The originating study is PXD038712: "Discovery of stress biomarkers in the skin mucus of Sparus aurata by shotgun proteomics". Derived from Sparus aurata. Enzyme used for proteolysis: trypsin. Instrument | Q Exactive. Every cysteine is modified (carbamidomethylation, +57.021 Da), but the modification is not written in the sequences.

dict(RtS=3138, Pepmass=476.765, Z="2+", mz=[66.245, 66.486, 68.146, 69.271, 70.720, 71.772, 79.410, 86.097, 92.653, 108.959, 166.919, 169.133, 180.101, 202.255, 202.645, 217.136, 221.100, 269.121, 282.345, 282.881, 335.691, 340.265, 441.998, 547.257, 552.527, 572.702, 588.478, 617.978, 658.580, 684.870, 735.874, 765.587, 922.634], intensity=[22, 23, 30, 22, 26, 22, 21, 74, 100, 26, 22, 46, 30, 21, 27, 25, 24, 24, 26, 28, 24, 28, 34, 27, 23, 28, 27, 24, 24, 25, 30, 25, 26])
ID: LLLGHEDR (uncertain)
Measured neutral mass: 951.515 Da
Ion assignments: 340.265 is b_3, 86.097 is Imm-L/I